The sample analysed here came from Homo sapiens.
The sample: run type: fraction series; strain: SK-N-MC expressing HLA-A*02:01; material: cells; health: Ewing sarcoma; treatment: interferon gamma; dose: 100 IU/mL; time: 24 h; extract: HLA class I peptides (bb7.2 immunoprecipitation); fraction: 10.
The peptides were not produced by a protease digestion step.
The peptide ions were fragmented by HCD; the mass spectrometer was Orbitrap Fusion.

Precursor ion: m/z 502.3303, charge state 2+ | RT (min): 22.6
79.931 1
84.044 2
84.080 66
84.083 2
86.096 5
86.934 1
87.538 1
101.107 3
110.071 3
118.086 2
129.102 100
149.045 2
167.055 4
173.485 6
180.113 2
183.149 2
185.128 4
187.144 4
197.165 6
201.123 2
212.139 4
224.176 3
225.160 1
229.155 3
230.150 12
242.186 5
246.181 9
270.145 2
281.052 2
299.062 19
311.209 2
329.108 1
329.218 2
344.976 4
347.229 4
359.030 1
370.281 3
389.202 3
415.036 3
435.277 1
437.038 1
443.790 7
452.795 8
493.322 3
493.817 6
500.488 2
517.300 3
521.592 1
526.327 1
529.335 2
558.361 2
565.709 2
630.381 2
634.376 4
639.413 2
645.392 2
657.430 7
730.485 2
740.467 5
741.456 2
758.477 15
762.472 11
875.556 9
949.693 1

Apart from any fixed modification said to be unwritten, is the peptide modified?
None.

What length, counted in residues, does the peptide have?
9 amino acid residues.

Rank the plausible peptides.
KLKSTVTKV, 0.99

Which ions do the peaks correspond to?
118.086 y1; 246.181 y2; 347.229 y3; 634.376 y6; 762.472 y7; 875.556 y8; 242.186 b2; 370.281 b3; 558.361 b5; 657.430 b6; 329.218 b6++; 758.477 b7; 443.790 b8++; 229.155 y2-NH3; 529.335 y5-H2O; 224.176 b2-H2O; 225.160 b2-NH3; 639.413 b6-H2O; 740.467 b7-H2O; 741.456 b7-NH3; 435.277 b8-NH3++; 101.107 a1; 730.485 a7; 493.322 parent-H2O++; 493.817 parent-NH3++; 389.202 STVT internal; 84.080 imm K-NH3; 86.096 imm L/I

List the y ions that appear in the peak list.
y1, y2, y3, y6, y7 and y8.

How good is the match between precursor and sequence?
Calc. m/z 502.3291, error +2.3 ppm.

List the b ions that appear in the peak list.
b2, b3, b5, b6, b7 and b8.

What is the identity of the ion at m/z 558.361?
The signal at m/z 558.361 corresponds to b5, namely the first 5 residues (KLKST), charge 1+.